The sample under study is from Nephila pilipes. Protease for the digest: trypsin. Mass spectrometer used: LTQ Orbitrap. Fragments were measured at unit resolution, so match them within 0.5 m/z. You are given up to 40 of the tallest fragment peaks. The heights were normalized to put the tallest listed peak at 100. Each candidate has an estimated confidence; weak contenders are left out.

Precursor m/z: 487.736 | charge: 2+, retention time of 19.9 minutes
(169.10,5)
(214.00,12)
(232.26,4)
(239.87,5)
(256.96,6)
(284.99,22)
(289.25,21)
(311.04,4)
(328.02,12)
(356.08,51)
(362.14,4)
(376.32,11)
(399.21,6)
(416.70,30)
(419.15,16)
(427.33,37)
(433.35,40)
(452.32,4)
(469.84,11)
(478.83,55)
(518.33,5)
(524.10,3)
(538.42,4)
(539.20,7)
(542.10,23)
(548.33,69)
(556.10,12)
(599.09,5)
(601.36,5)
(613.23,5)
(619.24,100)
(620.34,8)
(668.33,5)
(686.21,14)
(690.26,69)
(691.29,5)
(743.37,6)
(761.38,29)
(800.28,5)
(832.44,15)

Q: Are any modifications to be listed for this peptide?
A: Nope.

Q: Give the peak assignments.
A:
232.26 y2+ +GR
289.25 y3+ +G
376.32 y4+ +S
433.35 y5+ +G
548.33 y6+ +D
619.24 y7+ +A
690.26 y8+ +A
761.38 y9+ +A
832.44 y10+ +A
416.70 y10++
452.32 y11++ +A
214.00 b3+ +AAA
284.99 b4+ +A
356.08 b5+ +A
427.33 b6+ +A
542.10 b7+ +D
686.21 b9+ +GS
800.28 b11+ +GG
601.36 y7-H2O+
668.33 b9-H2O+
399.21 a6+
478.83 prec-H2O++
620.34 y7+ isotope
691.29 y8+ isotope

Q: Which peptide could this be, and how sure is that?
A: AAAAAADGSGGR [0.99]

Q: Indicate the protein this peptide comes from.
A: Major ampullate spidroin 3C variant 1 (MaSp3C1, A0A8X6USJ2), residues 2022 to 2033 (shared; other genes: 1).

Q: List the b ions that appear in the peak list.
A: b3, b4, b5, b6, b7, b9 and b11.